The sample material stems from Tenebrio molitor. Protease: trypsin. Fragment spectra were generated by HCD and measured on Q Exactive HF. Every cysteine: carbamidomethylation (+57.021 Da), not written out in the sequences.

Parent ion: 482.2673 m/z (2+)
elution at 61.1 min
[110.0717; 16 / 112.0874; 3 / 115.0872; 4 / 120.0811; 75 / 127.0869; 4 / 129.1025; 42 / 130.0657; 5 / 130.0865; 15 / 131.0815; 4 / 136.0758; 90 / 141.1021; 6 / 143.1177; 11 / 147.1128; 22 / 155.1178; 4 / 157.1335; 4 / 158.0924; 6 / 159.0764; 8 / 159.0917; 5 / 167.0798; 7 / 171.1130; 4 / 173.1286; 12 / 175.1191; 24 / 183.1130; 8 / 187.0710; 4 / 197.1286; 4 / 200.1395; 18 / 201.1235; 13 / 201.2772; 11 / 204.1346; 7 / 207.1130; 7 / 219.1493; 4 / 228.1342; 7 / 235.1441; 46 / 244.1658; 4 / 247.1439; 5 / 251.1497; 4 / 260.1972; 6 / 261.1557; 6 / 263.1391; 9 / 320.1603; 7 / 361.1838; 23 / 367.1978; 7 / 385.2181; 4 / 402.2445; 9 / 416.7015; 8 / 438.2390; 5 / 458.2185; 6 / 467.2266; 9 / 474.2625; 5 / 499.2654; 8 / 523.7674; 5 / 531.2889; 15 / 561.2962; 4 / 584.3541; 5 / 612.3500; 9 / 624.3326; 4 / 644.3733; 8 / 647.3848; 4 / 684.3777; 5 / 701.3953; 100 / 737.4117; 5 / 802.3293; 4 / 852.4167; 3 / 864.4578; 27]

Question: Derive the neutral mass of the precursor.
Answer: The neutral mass is 962.520 Da, from (m/z − 1.00728) × 2.

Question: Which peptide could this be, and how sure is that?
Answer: VYGIENLR (prob. 0.99)

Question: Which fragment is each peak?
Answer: 701.3953: y6; 136.0758: Y immonium; 235.1441: a2; 864.4578: y7; 175.1191: y1; 200.1395: internal NL-CO; 531.2889: y4; 143.1177: internal GI-CO; 402.2445: y3; 263.1391: b2; 644.3733: y5; 320.1603: b3; 228.1342: internal NL; 158.0924: y1-NH3; 171.1130: internal GI; 385.2181: y3-NH3; 112.0874: R-NH3 immonium

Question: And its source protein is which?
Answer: Glucose-methanol-choline oxidoreductase N-terminal domain-containing protein (GEV33_010676, A0A8J6HCG2), residues 1820 to 1827.